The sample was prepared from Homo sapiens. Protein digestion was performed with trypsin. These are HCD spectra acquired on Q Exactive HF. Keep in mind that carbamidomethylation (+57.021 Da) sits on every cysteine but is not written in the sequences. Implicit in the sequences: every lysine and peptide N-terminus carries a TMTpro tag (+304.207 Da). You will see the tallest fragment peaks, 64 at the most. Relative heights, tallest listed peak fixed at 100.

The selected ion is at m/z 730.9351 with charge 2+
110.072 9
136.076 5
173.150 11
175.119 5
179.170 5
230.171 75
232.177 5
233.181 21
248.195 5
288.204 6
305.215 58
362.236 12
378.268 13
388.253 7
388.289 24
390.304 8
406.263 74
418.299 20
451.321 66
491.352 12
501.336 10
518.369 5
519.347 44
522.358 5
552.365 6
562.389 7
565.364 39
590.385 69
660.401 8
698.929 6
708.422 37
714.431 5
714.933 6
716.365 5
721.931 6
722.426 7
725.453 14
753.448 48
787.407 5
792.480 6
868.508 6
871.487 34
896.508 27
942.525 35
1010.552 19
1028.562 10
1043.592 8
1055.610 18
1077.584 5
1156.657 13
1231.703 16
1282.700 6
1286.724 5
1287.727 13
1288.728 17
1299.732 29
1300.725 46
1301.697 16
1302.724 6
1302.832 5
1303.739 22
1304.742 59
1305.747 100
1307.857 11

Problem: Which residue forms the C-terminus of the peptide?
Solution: Lysine, K.

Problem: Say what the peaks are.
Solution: y1 451.321, y2 565.364, y3 708.422, y4 871.487, y5 942.525, y6 1055.610, b1 406.263, b2 519.347, b3 590.385, b4 753.448, b5 896.508, b6 1010.552, b2-H2O 501.336, a1 378.268, a2 491.352, a3 562.389, a4 725.453, a5 868.508, p-H2O++ 721.931, p-NH3++ 722.426, imm Y 136.076, tag ion 305.215

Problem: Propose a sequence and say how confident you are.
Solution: TIAYE[Methyl]NK
Posterior probability: 90%

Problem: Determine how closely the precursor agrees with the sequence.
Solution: Error in ppm: +1.7 (calculated m/z 730.9339).

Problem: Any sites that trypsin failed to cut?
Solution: The peptide contains none.